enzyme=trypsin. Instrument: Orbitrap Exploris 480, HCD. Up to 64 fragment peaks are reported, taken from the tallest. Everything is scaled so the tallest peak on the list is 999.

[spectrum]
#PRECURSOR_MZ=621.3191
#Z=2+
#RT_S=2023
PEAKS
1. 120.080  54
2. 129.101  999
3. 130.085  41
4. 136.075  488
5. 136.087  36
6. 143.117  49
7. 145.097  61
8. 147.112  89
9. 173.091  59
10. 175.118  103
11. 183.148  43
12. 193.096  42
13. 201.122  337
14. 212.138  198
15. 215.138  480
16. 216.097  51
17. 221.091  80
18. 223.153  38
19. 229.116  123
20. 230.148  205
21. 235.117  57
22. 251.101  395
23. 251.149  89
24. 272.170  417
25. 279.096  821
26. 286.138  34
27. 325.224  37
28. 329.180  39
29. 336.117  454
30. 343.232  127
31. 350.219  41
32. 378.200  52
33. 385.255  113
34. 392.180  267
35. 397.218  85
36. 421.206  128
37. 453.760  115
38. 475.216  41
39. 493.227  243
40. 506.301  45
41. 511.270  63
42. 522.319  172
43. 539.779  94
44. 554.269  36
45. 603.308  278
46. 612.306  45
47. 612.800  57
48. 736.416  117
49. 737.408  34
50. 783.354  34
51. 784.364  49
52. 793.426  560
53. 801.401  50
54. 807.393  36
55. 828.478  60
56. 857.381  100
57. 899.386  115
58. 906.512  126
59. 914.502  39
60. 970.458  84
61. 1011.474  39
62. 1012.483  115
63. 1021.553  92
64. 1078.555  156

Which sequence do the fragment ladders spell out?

Precursor neutral mass is 1240.624 Da (m/z 621.3191, charge state 2+).

In the y series, reading runs from the C-terminus and begins at water plus a proton (19.018):
y1 175.118: +156.100 = R
y2 272.170: +97.052 = P
y3 385.255: +113.085 = L/I
y4 522.319: +137.064 = H
y6 736.416: +214.097 = a gap that fits D + V (order open)
y7 793.426: +57.010 = G
y8 906.512: +113.086 = L/I
y9 1021.553: +115.041 = D
y10 1078.555: +57.002 = G
Last y ion to MH+: 163.08 = Y

b series, read from the N-terminus, beginning at a proton (1.007):
b2 221.091: +220.084 = a gap that fits G + Y (order open)
b3 336.117: +115.026 = D
b ion 857.381: +521.264 = an unassigned stretch
b ion 970.458: +113.077 = L/I
Remaining mass between the last b ion and MH+ - H2O: 253.16 = a gap that fits P + R (order open)

These singly charged ions give only part of the sequence: YGDLG(214.097 Da)HLPR. Any L could be I.

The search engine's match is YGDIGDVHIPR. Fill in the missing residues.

214.097 = DV (calculated 214.095)
Peptide mass: 1240.620 Da (calculated).

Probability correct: 0.99
Explained peaks: {"175.118": "y1", "272.170": "y2", "385.255": "y3", "522.319": "y4", "736.416": "y6", "793.426": "y7", "397.218": "y7++", "906.512": "y8", "453.760": "y8++", "1021.553": "y9", "511.270": "y9++", "1078.555": "y10", "539.779": "y10++", "221.091": "b2", "336.117": "b3", "857.381": "b8", "970.458": "b9", "193.096": "a2", "612.306": "parent-H2O++", "612.800": "parent-NH3++", "286.138": "int(GDI)", "350.219": "int(VHI)", "136.075": "Imm-Y"}